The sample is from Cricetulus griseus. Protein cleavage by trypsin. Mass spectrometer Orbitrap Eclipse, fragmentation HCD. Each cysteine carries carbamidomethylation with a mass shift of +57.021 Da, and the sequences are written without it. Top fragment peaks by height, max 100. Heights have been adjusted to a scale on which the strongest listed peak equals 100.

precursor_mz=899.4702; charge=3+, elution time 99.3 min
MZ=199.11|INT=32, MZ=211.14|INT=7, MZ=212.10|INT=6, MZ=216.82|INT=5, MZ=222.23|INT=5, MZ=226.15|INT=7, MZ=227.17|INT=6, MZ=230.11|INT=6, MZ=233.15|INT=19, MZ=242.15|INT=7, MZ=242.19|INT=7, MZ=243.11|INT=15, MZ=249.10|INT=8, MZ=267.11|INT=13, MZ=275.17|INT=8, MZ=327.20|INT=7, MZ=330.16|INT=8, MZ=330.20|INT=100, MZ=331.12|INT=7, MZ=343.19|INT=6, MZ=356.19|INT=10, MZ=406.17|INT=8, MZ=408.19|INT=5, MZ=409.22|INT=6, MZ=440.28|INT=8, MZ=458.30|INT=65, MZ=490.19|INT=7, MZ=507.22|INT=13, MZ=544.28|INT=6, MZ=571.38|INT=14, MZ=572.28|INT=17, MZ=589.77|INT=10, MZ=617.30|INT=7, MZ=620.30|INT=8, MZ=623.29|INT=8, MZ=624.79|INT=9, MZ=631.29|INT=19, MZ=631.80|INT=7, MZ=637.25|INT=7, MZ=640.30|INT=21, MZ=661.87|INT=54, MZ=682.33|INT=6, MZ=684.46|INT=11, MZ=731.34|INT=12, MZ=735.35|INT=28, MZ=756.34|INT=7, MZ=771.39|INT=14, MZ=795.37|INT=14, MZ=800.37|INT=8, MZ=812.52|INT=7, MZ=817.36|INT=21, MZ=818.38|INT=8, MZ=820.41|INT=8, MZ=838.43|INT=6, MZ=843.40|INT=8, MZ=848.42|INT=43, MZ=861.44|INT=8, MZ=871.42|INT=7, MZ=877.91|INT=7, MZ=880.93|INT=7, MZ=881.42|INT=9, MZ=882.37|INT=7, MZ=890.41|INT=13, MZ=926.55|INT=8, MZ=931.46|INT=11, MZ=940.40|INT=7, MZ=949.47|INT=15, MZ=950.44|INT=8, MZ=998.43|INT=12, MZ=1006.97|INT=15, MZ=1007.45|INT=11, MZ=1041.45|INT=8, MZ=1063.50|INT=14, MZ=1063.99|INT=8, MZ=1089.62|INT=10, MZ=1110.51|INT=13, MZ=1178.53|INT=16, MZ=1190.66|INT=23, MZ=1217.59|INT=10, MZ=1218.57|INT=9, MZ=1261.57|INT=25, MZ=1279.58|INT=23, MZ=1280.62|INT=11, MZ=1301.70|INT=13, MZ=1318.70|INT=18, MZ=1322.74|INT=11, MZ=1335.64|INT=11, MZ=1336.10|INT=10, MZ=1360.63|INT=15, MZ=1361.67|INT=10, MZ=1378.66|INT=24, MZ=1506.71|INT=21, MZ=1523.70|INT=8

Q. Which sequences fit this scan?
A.
#1 IASHYYITNDTVQTYNQLLKPTL | 0.99

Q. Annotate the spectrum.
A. y3+ 330.20; y4+ 458.30; b7+ 848.42; internal-PT 199.11; b6+ 735.35; b11-H2O+ 1261.57; b12+ 1378.66; b11+ 1279.58; y10+ 1190.66; b11++ 640.30; b13+ 1506.71; y2+ 233.15; b11-H2O++ 631.29; y11+ 1318.70; b5+ 572.28; b10+ 1178.53; b12-H2O+ 1360.63; internal-NQ 243.11; b17++ 1006.97; b8+ 949.47; b9+ 1063.50; y5+ 571.38; b14-H2O++ 795.37; y11-NH3+ 1301.70; b17-NH3++ 998.43; y6+ 684.46; b8-H2O+ 931.46; y9+ 1089.62; b10++ 589.77; internal-NQL 356.19; y8+ 926.55; internal-YNQ 406.17; y4-H2O+ 440.28; internal-TND 331.12; internal-QL 242.15; y7+ 812.52; internal-KPT 327.20; internal-LK 242.19; internal-KP 226.15; internal-QT 230.11; b4+ 409.22; internal-LL 227.17; internal-QT-H2O 212.10